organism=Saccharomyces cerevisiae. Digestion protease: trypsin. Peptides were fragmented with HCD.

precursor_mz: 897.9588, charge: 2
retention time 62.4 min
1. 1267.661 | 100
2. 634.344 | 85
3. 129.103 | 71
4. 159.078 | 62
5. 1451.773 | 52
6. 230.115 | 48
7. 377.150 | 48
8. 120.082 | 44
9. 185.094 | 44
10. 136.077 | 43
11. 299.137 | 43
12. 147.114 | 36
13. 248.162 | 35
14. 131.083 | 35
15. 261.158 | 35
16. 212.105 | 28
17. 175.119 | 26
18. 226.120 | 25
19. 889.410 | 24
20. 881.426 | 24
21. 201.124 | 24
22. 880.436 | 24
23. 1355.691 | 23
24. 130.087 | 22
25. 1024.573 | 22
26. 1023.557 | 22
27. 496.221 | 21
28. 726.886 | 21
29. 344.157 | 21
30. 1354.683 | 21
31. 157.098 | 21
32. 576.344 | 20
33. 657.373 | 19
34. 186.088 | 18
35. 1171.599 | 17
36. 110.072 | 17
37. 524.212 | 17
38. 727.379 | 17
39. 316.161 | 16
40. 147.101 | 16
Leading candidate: SAANPSPFGNYLNTITK (confident)
Modified residues: none | Monoisotopic mass: 1793.8948 Da | Precursor mass error: +4.6 ppm | Bonds covered: 8 of 16 | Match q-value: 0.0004 | Protein: CDP-diacylglycerol--glycerol-3-phosphate 3-phosphatidyltransferase (PGS1, P25578) | Residues: 31-47 | Observed mass: 1793.903 Da | Cleavage: one end was not made by the enzyme
What each peak is: y1 (147.114); y2 (248.162); y5 (576.344); y9 (1023.557); y11++ (634.344); y13 (1451.773); b2 (159.078); b3 (230.115); b4 (344.157); y1-H2O (129.103); y1-NH3 (130.087); b3-H2O (212.105); a2 (131.083); internal PS-CO (157.098); internal PS (185.094); internal AN (186.088); internal NPS (299.137); immonium F (120.082); immonium Y (136.077)